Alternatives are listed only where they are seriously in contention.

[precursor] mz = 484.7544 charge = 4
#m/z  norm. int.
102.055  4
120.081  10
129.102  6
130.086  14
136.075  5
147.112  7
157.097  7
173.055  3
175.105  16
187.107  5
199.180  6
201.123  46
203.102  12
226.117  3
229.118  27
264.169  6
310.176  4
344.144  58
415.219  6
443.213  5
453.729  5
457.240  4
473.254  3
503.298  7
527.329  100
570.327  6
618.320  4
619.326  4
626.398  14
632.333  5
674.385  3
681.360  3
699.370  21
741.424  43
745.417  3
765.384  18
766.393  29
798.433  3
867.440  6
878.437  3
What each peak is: imm. E (102.055); y(1)-H2O (129.102); y(1)-NH3 (130.086); y(1) (147.112); y(8) 2+ (473.254); y(5) (632.333); y(6) (745.417); b(8) (878.437)
Peptide: LGEHQAEILAELAEREK (0.90)
Elemental formula: C83H138N24O29
Monoisotopic mass: 1935.0062 Da
Share of listed intensity explained: 9%
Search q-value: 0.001
Protein's organism: Rhizobium johnstonii
Observed mass: 1934.988 Da
Apparently also in the isolation window: DGVEIFYK/2 at m/z 485.75, with b(2) (173.055); y(2) (310.176); y(3) (457.240); y(4) (570.327); y(5) (699.370); y(6) (798.433)

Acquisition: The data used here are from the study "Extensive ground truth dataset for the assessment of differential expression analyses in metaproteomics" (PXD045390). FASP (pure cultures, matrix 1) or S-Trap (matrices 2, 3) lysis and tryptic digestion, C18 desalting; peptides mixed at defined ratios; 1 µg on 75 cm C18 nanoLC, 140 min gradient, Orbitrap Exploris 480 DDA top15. Digestion: trypsin. Tandem mass spectra were obtained on Orbitrap Exploris 480 by means of HCD fragmentation.